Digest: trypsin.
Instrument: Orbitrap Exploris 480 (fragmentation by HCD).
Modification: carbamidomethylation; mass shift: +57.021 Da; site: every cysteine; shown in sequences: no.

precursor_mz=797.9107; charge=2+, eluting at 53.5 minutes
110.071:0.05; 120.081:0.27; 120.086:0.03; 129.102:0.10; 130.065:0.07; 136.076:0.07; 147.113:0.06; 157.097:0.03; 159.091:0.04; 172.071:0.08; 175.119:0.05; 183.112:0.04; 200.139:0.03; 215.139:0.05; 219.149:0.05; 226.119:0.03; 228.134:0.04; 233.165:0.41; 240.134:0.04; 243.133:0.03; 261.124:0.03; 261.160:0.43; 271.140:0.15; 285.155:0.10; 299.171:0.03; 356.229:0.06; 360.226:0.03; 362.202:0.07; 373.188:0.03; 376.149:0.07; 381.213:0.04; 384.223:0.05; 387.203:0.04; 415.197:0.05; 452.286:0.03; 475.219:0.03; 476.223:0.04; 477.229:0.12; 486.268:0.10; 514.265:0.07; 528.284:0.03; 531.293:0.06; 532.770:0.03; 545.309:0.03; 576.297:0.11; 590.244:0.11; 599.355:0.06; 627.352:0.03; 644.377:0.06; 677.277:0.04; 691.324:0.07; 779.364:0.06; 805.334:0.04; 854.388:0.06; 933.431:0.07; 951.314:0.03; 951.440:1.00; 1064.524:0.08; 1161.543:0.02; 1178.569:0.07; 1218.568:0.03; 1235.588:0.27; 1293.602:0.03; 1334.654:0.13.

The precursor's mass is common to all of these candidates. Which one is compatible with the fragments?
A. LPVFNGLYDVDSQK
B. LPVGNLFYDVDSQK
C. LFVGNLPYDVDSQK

C = LFVGNLPYDVDSQK.

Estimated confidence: 0.99
Matched peaks: 147.113: y1 +K, 362.202: y3 +SQ, 477.229: y4 +D, 576.297: y5 +V, 691.324: y6 +D, 854.388: y7 +Y, 951.440: y8 +P, 476.223: y8++, 1064.524: y9 +L, 532.770: y9++, 1178.569: y10 +N, 1235.588: y11 +G, 1334.654: y12 +V, 261.160: b2 +LF, 360.226: b3 +V, 531.293: b5 +GN, 644.377: b6 +L, 129.102: y1-H2O, 933.431: y8-H2O, 1161.543: y10-NH3, 1218.568: y11-NH3, 514.265: b5-NH3, 627.352: b6-NH3, 233.165: a2, 157.097: int. VG, 172.071: int. GN, 200.139: int. NL-CO, 228.134: int. NL, 261.124: int. PY, 271.140: int. VGN, 285.155: int. GNL, 376.149: int. PYD, 384.223: int. VGNL, 475.219: int. PYDV, 590.244: int. PYDVD, 677.277: int. PYDVDS, 120.081: immonium F, 136.076: immonium Y